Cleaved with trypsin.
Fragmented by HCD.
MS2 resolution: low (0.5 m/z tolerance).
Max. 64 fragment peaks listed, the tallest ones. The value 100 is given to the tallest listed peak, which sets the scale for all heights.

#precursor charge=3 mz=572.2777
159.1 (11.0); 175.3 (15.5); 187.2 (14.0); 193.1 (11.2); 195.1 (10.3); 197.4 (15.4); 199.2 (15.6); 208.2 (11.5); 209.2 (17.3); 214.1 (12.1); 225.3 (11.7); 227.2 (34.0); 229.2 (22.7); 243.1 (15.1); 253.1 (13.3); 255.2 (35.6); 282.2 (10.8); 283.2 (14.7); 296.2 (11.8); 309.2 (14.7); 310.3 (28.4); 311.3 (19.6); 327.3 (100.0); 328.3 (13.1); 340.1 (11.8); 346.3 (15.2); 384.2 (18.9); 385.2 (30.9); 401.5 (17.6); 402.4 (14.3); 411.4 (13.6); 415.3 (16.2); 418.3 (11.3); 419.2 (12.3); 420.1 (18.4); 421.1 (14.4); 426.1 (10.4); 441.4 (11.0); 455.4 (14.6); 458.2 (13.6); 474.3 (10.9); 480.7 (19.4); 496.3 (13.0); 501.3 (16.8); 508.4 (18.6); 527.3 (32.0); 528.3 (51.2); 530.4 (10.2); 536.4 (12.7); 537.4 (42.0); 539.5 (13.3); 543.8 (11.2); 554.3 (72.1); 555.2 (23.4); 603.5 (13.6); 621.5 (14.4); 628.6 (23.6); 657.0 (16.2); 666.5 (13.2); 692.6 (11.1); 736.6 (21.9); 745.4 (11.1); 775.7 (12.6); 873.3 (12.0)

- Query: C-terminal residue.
  Arginine, R.

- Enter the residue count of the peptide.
  14 residues.

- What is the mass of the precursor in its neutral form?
  Taking the proton mass 1.00728 off the m/z and then multiplying by 3 gives 1713.811 Da.

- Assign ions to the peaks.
  immonium W at 159.1 | y1 at 175.3 | b2-H2O at 208.2 | b2-NH3 at 209.2 | b4 at 384.2 | y3 at 474.3 | b5-NH3 at 496.3 | y8++ at 537.4 | y4 or b11++ at 621.5 | y10++ at 666.5 | y5 or y12-H2O++ at 736.6 | y12++ at 745.4

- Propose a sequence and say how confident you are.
  QPSAEELSHDFLWR (99%)

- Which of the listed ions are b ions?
  b4.

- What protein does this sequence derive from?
  Polyphosphate kinase-2-related domain-containing protein (DR_0132, Q9RY20), residues 93 to 106.

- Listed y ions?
  y1, y3, y8, y10 and y12.